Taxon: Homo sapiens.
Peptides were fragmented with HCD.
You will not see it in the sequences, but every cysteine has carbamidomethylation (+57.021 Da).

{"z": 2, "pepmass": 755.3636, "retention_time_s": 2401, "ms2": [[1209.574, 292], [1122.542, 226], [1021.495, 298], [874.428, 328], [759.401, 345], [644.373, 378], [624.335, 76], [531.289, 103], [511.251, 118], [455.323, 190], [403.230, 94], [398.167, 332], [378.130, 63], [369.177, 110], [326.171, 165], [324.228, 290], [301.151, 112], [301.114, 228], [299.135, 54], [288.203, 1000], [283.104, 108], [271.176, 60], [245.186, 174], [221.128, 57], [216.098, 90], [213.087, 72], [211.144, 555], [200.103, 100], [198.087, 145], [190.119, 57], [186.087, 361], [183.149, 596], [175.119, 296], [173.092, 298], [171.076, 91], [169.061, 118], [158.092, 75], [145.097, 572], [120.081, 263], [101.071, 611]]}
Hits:
- TAQSTFN(+0.98)DLQDLR (0.99)
Modifications: deamidation on N7
Molecular formula: C63H100N18O25
Matched intensity: 62%
Bond coverage: 11 of 12
Neutral mass: 1508.713 Da
Residues the ladder does not order: T1-A2
Peak assignments: y2 288.203; immonium Q 101.071; a2 145.097; y5 644.373; y6 759.401; y7 874.428; b2 173.092; y8 1021.495; y1 175.119; y10 1209.574; immonium F 120.081; y9 1122.542; QS-H2O internal 198.087; y8++ 511.251; b3 301.151; y4 531.289; AQ internal 200.103; y3 403.230; QS internal 216.098; y1-NH3 158.092; FN(+0.98)D internal 378.130; y2-NH3 271.176